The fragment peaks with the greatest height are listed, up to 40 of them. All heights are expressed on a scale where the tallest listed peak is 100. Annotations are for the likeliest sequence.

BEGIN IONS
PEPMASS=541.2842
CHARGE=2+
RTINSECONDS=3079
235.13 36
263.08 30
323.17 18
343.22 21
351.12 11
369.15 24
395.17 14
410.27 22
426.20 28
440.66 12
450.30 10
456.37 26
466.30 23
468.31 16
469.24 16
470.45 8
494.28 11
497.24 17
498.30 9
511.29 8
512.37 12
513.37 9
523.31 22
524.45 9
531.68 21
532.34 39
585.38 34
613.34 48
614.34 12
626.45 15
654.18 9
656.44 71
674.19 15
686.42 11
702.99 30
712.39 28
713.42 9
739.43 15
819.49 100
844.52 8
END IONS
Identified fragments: 235.13 a2 | 263.08 b2 | 343.22 y3 | 410.27 y7^2 | 426.20 b3 | 456.37 y4 | 469.24 a4 | 497.24 b4 | 532.34 parent-H2O^2 | 585.38 y5 | 656.44 y6 | 739.43 b6 | 819.49 y7
Candidate: DFYAEIPVK [near certain, 99%]
PTMs: none
Backbone bonds with an ion: 5 of 8
Species: Acidithiobacillus caldus

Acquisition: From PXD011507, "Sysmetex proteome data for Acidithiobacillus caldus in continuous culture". The origin of the sample is Acidithiobacillus caldus. Conditions of this sample: strain: DSM 8584; genome: GCF_000175575.2; setting: axenic continuous culture, 38 °C; medium: Mackintosh basal salt medium with 5 mM potassium tetrathionate, pH 2.0. Proteins were digested with trypsin. Instrument = LTQ Orbitrap Elite; fragmentation = CID. Expect fragment mass errors of up to 0.5 m/z.